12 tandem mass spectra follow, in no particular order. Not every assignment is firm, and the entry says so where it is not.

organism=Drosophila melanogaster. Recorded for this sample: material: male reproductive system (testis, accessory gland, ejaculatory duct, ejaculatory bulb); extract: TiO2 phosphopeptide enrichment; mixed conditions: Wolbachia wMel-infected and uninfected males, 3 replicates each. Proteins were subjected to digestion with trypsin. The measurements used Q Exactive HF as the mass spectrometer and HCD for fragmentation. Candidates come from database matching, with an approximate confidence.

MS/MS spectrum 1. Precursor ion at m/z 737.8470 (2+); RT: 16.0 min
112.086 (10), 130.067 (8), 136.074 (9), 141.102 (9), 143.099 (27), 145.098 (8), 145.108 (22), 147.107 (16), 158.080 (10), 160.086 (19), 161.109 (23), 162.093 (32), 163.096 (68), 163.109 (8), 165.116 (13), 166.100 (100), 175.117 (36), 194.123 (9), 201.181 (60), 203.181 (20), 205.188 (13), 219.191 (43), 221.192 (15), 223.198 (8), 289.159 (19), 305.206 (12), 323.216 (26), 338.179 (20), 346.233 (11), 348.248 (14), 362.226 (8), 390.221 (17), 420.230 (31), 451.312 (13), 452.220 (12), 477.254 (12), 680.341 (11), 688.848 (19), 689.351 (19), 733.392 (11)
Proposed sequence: no peptide assigned

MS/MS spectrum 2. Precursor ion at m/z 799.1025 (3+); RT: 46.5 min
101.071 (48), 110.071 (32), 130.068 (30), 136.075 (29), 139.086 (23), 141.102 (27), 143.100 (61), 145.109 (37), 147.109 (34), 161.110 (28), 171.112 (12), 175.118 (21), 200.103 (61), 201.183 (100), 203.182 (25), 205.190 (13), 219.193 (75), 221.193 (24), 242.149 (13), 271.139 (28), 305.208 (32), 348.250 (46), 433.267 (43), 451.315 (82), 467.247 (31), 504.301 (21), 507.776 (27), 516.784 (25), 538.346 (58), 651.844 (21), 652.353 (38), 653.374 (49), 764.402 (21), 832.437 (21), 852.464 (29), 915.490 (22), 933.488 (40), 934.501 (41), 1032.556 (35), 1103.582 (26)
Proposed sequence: [iTRAQ8plex]-QAVDNTVAQAAAVAQN[Deamidated]SK[iTRAQ8plex] (0.99)
What each peak is:
451.315: y1 +K[iTRAQ8plex]
538.346: y2 +S
653.374: y3 +N[Deamidated]
852.464: y5 +AQ
433.267: b1 +[iTRAQ8plex]-Q
504.301: b2 +A
832.437: b5 +VDN
933.488: b6 +T
1032.556: b7 +V
1103.582: b8 +A
764.402: y4-NH3
934.501: y6-NH3
242.149: int(AAV)
271.139: int(AQA)
101.071: imm Q
305.208: whole tag

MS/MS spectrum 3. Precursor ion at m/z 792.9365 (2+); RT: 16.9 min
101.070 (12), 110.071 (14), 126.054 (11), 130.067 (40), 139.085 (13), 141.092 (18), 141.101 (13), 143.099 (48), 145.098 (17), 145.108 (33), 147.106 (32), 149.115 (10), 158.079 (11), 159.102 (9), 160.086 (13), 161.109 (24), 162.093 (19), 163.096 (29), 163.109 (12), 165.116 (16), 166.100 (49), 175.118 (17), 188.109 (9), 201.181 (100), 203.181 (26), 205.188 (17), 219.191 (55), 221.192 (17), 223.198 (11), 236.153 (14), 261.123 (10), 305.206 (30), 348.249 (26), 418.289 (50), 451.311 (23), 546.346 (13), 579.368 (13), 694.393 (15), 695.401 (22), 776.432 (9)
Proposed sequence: [iTRAQ8plex]-IQTEN[Deamidated]DQK[iTRAQ8plex] (0.60); else [iTRAQ8plex]-IQTENDQK[iTRAQ8plex] with an M+1 precursor (0.30)
A deamidated peptide is hard to tell from a heavier isotope of the unmodified one.
What each peak is (best match):
451.311: y1 +K[iTRAQ8plex]
579.368: y2 +Q
694.393: y3 +D
418.289: b1 +[iTRAQ8plex]-I
546.346: b2 +Q
776.432: b4 +TE
101.070: imm Q
305.206: whole tag

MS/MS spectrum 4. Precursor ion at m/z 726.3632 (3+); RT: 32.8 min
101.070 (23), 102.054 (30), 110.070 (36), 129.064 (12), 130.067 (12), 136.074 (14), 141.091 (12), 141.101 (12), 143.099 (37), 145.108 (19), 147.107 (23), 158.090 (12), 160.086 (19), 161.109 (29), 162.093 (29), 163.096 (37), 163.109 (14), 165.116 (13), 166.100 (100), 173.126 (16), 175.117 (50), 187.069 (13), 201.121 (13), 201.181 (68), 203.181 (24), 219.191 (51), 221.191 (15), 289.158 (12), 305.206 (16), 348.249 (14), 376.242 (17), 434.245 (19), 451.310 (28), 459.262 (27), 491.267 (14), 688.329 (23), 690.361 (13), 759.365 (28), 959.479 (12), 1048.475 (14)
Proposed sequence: [iTRAQ8plex]-ADAQN[Deamidated]GGEAVTVAGGDVGGAR (0.85)
What each peak is:
175.117: y1 +R
459.262: y5
688.329: y8 +GGD
759.365: y9 +A
959.479: y11 +TV
376.242: b1 +[iTRAQ8plex]-A
491.267: b2 +D
690.361: b4 +AQ
1048.475: b8
158.090: y1-NH3
348.249: a1
101.070: imm Q
102.054: imm E

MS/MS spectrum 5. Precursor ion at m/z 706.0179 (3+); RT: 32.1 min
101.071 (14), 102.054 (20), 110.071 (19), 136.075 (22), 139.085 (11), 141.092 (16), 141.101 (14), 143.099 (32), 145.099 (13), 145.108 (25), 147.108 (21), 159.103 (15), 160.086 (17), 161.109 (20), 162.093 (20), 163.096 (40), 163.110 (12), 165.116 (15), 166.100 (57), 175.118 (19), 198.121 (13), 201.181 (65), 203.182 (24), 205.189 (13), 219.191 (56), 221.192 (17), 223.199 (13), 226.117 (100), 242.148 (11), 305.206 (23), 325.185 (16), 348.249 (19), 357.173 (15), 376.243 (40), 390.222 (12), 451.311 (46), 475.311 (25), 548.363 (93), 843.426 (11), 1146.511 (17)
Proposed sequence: unassigned

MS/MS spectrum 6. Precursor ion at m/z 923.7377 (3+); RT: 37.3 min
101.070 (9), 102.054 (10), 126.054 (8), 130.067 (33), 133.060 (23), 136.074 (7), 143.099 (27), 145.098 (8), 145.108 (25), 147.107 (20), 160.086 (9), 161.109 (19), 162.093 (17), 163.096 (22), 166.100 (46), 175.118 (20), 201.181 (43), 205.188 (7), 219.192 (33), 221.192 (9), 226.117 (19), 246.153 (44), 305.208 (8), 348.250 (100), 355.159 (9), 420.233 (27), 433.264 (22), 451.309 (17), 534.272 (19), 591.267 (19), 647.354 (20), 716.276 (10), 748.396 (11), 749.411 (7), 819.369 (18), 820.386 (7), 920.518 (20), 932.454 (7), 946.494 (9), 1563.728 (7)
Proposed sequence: [iTRAQ8plex]-QS[Phospho]TNNETSN[Deamidated]GSTTEIIDETDAR with an M+1 precursor (0.40); else [iTRAQ8plex]-QS[Phospho]TNNETSNGSTTEIIDETDAR with an M+2 precursor (0.05); else [iTRAQ8plex]-QSTNNET[Phospho]SNGSTTEIIDETDAR with an M+2 precursor (0.05); else [iTRAQ8plex]-QSTNNETS[Phospho]NGSTTEIIDETDAR with an M+2 precursor (0.05)
What each peak is (best match):
175.118: y1 +R
246.153: y2 +A
591.267: y5 +ETD
819.369: y7 +ID
932.454: y8 +I
433.264: b1 +[iTRAQ8plex]-Q
101.070: imm Q
102.054: imm E
305.208: whole tag

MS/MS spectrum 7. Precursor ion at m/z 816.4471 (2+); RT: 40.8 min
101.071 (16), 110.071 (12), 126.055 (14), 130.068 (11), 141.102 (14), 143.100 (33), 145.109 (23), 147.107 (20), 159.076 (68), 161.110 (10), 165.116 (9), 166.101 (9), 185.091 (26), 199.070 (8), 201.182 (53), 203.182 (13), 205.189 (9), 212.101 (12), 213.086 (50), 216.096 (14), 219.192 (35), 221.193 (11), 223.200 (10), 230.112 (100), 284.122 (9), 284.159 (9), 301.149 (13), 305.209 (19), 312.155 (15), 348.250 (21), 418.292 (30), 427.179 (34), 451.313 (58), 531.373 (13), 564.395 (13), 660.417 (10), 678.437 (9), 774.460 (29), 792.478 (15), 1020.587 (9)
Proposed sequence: TGAAPDVDINNIK[iTRAQ8plex] (0.99)
What each peak is:
451.313: y1 +K[iTRAQ8plex]
564.395: y2 +I
678.437: y3 +N
792.478: y4 +N
1020.587: y6 +DI
159.076: b2 +TG
230.112: b3 +A
301.149: b4 +A
212.101: b3-H2O
284.122: int(APD)
312.155: int(PDV)
427.179: int(PDVD)
305.209: whole tag

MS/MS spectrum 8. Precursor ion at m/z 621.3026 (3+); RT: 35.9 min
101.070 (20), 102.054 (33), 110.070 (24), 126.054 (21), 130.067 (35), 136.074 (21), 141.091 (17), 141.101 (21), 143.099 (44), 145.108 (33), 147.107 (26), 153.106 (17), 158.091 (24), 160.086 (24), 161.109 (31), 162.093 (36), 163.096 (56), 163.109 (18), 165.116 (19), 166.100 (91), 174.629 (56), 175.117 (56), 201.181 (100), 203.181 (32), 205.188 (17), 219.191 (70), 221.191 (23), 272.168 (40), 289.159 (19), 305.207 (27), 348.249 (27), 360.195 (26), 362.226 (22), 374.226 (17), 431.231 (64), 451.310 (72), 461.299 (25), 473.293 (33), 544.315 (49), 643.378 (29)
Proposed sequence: [iTRAQ8plex]-S[Phospho]VSESDGTAVIAAGGR with an M+1 precursor (0.40); else [iTRAQ8plex]-SVS[Phospho]ESDGTAVIAAGGR with an M+1 precursor (0.35); else [iTRAQ8plex]-SVSES[Phospho]DGTAVIAAGGR with an M+1 precursor (0.10)
Same sequence; the site is what is uncertain.
What each peak is (best match):
175.117: y1 +R
289.159: y3 +GG
360.195: y4 +A
431.231: y5 +A
544.315: y6 +I
643.378: y7 +V
158.091: y1-NH3
473.293: b2-H3PO4
102.054: imm E
305.207: whole tag

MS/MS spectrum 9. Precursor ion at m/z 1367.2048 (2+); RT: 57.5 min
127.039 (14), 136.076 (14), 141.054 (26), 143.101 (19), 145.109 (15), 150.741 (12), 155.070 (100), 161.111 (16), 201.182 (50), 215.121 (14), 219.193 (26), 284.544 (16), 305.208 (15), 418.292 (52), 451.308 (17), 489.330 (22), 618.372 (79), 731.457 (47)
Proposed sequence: [iTRAQ8plex]-LAELPYYQEVN[Deamidated]GDGADELK[iTRAQ8plex] (0.25); else [iTRAQ8plex]-LAELPYYQEVNGDGADELK[iTRAQ8plex] with an M+1 precursor (0.10)
A deamidated peptide is hard to tell from a heavier isotope of the unmodified one.
What each peak is (best match):
418.292: b1 +[iTRAQ8plex]-L
489.330: b2 +A
618.372: b3 +E
731.457: b4 +L
136.076: imm Y

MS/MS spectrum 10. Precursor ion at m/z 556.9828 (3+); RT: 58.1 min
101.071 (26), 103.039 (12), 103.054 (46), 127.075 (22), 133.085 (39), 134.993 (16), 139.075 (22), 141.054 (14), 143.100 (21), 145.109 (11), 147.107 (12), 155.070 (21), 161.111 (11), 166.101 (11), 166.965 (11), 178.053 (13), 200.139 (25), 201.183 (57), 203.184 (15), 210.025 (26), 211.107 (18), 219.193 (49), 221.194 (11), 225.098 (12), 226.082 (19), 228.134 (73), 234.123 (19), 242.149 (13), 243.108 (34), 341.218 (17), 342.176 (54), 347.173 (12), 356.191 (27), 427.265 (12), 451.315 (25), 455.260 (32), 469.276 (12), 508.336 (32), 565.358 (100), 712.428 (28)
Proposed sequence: VQNLLQNFFGGK[iTRAQ8plex] (0.99)
What each peak is:
451.315: y1 +K[iTRAQ8plex]
508.336: y2 +G
565.358: y3 +G
712.428: y4 +F
228.134: b2 +VQ
342.176: b3 +N
455.260: b4 +L
211.107: b2-NH3
200.139: a2
427.265: a4
341.218: int(NLL)
356.191: int(QNL)
469.276: int(QNLL)
101.071: imm Q

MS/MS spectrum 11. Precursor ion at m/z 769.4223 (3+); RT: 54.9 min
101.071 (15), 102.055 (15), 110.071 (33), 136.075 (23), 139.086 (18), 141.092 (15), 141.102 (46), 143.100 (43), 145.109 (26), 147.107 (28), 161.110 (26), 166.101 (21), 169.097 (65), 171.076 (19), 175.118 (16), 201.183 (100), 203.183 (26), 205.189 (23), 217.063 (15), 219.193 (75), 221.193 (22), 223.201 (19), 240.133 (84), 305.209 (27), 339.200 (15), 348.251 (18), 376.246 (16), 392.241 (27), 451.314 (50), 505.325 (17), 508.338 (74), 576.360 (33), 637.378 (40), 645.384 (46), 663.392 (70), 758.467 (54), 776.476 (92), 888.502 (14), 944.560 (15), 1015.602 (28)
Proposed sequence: [iTRAQ8plex]-SLASIPAAVSTS[Phospho]SLEGK[iTRAQ8plex] (0.30); else [iTRAQ8plex]-SLASIPAAVS[Phospho]TSSLEGK[iTRAQ8plex] (0.25); else [iTRAQ8plex]-SLASIPAAVSTSS[Phospho]LEGK[iTRAQ8plex] (0.25); else [iTRAQ8plex]-SLASIPAAVST[Phospho]SSLEGK[iTRAQ8plex] (0.20)
Same sequence; the site is what is uncertain.
What each peak is (best match):
451.314: y1 +K[iTRAQ8plex]
508.338: y2 +G
637.378: y3 +E
392.241: b1 +[iTRAQ8plex]-S
505.325: b2 +L
576.360: b3 +A
663.392: b4 +S
776.476: b5 +I
944.560: b7 +PA
1015.602: b8 +A
645.384: b4-H2O
758.467: b5-H2O
240.133: int(PAA)
339.200: int(PAAV)
102.055: imm E
305.209: whole tag

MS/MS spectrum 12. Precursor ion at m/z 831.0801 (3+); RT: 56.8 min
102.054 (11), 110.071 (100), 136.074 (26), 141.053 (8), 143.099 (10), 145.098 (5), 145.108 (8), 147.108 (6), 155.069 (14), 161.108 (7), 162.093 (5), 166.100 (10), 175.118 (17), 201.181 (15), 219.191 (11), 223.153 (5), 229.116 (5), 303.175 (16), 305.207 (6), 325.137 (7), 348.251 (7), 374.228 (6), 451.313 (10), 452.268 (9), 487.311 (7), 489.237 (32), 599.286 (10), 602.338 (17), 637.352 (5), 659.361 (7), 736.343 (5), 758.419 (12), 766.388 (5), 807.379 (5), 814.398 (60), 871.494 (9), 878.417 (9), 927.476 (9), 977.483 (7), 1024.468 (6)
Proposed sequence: [iTRAQ8plex]-SLN[Deamidated]GVIIDET[Phospho]HLPLDGEQR (0.40); else [iTRAQ8plex]-S[Phospho]LNGVIIDETHLPLDGEQR with an M+1 precursor (0.20); else [iTRAQ8plex]-SLNGVIIDET[Phospho]HLPLDGEQR with an M+1 precursor (0.10)
What each peak is (best match):
175.118: y1 +R
303.175: y2 +Q
489.237: y4 +GE
814.398: y7 +PLD
927.476: y8 +L
487.311: b2-H2O
602.338: b3-H2O
659.361: b4-H2O
229.116: int(LN[Deamidated])
102.054: imm E
110.071: imm H